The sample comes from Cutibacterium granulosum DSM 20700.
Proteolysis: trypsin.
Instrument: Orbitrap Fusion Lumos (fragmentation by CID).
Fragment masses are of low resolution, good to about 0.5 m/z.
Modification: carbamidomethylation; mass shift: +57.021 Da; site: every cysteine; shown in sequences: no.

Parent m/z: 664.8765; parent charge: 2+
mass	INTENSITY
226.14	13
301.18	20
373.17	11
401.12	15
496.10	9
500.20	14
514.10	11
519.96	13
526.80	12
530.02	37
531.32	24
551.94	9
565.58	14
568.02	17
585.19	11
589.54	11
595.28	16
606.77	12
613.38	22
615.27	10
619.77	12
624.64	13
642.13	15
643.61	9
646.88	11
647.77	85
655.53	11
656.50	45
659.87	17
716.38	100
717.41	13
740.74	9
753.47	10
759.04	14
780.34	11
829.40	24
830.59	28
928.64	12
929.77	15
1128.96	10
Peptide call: VTAEVLGETKGPK
Match confidence: 99%
Measured neutral mass: 1327.738 Da
Order not shown by the fragments: T2-E4, G7-K10, G11-K13
Annotated peaks: 716.38 -> y7 | 829.40 -> y8 | 613.38 -> b6 | 301.18 -> y3 | 595.28 -> b6-H2O | 401.12 -> b4 | 500.20 -> b5 | 717.41 -> y7 iso1 | 226.14 -> y2-H2O | 928.64 -> y9 | 373.17 -> a4 | 615.27 -> y12(2+)